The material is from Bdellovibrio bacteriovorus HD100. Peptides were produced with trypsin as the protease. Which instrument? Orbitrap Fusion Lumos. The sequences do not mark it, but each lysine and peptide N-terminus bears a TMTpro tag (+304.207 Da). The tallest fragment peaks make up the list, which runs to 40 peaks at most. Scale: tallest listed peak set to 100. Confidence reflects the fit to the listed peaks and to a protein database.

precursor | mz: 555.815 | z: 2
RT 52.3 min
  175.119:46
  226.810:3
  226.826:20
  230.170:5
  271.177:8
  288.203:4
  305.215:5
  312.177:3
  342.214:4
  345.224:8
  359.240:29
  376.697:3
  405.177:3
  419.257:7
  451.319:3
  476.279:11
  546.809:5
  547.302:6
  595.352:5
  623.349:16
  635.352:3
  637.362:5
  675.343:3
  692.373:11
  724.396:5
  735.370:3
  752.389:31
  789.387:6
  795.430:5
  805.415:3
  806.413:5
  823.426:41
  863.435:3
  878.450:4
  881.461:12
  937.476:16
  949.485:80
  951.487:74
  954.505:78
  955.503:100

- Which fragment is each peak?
  175.119,y1
271.177,y2-NH3
288.203,y2
305.215,cleaved tag
342.214,y3-NH3
359.240,y3
405.177,GFEA internal
419.257,b1
476.279,b2
546.809,p-H2O(2+)
547.302,p-NH3(2+)
595.352,a3
623.349,b3
635.352,y5
675.343,y6-NH3
692.373,y6
724.396,a4
735.370,b4-NH3
752.389,b4
795.430,a5
805.415,b5-H2O
823.426,b5

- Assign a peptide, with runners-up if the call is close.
  NGFEALR
Confidence: 0.99

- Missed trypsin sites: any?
  The peptide contains none.

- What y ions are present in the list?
  y1, y2, y3, y5 and y6.

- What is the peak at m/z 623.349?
  The peak at m/z 623.349 comes from b3, that is, the first 3 residues (NGF), charge 1+.